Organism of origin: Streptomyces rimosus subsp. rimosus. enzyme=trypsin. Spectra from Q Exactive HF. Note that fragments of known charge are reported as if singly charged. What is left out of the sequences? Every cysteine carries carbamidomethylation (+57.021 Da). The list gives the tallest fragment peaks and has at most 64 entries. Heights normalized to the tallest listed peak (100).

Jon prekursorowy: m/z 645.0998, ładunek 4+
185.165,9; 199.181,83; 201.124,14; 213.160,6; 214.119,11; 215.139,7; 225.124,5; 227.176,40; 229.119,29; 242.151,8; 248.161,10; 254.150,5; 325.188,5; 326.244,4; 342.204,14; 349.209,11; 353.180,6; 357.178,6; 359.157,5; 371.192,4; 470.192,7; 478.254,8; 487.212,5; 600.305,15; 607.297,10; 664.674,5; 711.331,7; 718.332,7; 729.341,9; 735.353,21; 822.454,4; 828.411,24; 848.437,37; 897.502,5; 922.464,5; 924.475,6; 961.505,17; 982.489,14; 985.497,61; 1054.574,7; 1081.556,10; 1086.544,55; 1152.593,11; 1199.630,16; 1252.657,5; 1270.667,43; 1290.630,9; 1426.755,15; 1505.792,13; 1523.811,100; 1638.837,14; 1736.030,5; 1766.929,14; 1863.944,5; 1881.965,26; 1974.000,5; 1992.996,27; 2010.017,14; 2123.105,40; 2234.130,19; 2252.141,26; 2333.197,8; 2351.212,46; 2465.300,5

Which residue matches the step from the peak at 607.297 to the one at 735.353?
The residue mass of glutamine (Q) is 128.059, which matches the gap of 128.056.

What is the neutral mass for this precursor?
That works out to 2576.370 Da: (m/z − 1.00728) × 4.

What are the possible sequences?
LLVELQDKDPGVALTHLQEETTK
Conf.: almost certain, 99%

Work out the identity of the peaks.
[(185.165, "int. LV-28"), (199.181, "a2"), (201.124, "int. VE-28"), (213.160, "int. LV"), (215.139, "int. LT"), (227.176, "b2"), (229.119, "int. VE"), (242.151, "int. LQ"), (248.161, "y2"), (254.150, "int. PGV"), (325.188, "int. PGVA"), (326.244, "b3"), (342.204, "int. LVE"), (349.209, "y3"), (353.180, "int. ELQ-18"), (357.178, "int. LQD"), (359.157, "int. DKD"), (371.192, "int. ELQ"), (478.254, "y4"), (487.212, "int. QDKD"), (607.297, "y5"), (718.332, "y6-17"), (735.353, "y6"), (848.437, "y7"), (985.497, "y8"), (1054.574, "b9"), (1086.544, "y9"), (1199.630, "y10"), (1252.657, "y11-18"), (1270.667, "y11"), (1426.755, "y13"), (1505.792, "y14-18"), (1523.811, "y14"), (1638.837, "y15"), (1766.929, "y16"), (1863.944, "y17-18"), (1881.965, "y17"), (1992.996, "y18-17"), (2010.017, "y18"), (2123.105, "y19"), (2234.130, "y20-18"), (2252.141, "y20"), (2333.197, "y21-18"), (2351.212, "y21")]

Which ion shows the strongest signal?
m/z 1523.811, ion y14, the last 14 residues (PGVALTHLQEETTK), charge 1+.